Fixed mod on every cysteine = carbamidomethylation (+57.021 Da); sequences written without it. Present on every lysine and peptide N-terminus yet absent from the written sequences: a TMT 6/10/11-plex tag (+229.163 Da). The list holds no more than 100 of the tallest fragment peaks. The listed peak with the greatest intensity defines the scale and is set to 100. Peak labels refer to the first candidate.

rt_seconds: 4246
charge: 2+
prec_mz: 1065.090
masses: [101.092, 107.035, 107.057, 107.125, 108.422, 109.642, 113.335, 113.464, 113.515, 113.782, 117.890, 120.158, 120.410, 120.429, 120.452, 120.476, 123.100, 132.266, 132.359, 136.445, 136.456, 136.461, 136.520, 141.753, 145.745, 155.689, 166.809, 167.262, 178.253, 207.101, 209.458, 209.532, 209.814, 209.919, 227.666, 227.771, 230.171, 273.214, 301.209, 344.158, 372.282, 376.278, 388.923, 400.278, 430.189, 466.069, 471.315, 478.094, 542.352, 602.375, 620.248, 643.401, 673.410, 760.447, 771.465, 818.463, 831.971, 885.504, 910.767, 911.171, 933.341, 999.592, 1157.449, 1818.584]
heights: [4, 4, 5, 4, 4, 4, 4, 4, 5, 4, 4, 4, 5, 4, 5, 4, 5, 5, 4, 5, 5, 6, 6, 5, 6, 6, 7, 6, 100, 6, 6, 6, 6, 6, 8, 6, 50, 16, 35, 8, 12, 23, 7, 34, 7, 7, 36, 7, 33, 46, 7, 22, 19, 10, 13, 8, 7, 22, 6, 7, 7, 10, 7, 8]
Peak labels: 376.278 = y1 | 602.375 = y3 | 673.410 = y4 | 760.447 = y5 | 301.209 = b1 | 400.278 = b2 | 471.315 = b3 | 542.352 = b4 | 643.401 = b5 | 771.465 = b6 | 885.504 = b7 | 273.214 = a1 | 372.282 = a2 | 344.158 = internal TQN | 230.171 = cleaved tag
Candidates: {"AVAATQNIANEGSAPEK": 0.99}
Molecular formula: C85[13C]8H155N23[15N]2O31 | Cleavages seen: 11 of 16 | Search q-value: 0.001 | Protein: Citrate transporter (Dhaf_1314, B8G252) | Residues: 225-241 | Protein's organism: Desulfitobacterium hafniense | Measured neutral mass: 2128.165 Da

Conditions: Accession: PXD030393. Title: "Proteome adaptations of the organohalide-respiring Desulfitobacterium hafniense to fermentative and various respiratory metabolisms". The sample under study is from Desulfitobacterium hafniense DCB-2. Sample conditions: strain: DCB-2; material: cells; extract: OFF-Gel peptide fraction; fraction: 03. The proteins were cleaved with trypsin. The instrument was Orbitrap Fusion Lumos, and the fragmentation method was HCD.